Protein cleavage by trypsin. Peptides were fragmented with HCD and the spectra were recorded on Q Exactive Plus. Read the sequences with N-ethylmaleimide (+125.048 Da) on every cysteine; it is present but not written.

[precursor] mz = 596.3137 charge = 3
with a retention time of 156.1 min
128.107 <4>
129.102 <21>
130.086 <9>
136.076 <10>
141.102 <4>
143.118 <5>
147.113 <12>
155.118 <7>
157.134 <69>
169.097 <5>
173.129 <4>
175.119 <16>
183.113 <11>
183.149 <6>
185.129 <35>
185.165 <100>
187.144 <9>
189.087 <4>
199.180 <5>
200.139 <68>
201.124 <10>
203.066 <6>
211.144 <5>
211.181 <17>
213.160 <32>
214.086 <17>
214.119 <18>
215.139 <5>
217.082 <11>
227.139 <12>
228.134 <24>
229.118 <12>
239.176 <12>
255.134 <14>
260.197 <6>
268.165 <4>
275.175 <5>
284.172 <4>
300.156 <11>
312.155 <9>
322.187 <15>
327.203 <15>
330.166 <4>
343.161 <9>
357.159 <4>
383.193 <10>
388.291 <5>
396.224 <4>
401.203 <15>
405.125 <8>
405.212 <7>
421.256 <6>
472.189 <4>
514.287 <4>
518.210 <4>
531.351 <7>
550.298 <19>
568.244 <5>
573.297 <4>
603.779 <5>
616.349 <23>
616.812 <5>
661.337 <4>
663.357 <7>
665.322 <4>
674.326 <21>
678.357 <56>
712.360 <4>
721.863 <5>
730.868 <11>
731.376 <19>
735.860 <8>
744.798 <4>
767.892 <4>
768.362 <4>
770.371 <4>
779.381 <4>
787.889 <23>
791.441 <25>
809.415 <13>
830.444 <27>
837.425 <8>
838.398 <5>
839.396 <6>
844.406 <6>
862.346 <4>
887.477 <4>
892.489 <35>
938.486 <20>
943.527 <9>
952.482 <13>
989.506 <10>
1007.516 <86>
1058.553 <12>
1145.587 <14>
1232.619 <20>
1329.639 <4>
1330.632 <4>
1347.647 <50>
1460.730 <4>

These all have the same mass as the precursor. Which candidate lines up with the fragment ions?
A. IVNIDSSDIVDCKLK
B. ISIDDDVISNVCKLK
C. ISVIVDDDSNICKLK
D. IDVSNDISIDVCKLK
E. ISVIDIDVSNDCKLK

Option A.

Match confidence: 0.99
Fragment annotation:
- a2, 185.165
- y11, 1347.647
- b2, 213.160
- y6, 830.444
- y13++, 787.889
- y4, 616.349
- y11++, 674.326
- y1-H2O, 129.102
- y10, 1232.619
- y5, 731.376
- b3, 327.203
- y9, 1145.587
- y1, 147.113
- y8, 1058.553
- y12++, 730.868
- y7, 943.527
- y1-NH3, 130.086
- NID internal, 343.161
- y14++, 837.425
- DSSD internal, 405.125
- y2, 260.197
- b8, 844.406
- y3, 388.291
- y10++, 616.812
- y12-H2O++, 721.863
- y9++, 573.297
- y13-NH3++, 779.381
- y11-H2O M+1, 1330.632
- y11-H2O, 1329.639
- DCK internal, 472.189
- y11-H2O++, 665.322
- y12, 1460.730
Likely interfering peptide: ALDTLQEVFR, charge 2, m/z 596.32; its peaks: y1 175.119, b2 185.129, b3 300.156, y2 322.187, b4 401.203, y3 421.256, b5 514.287, y4 550.298, y5 678.357, y6 791.441, y7 892.489, y8 1007.516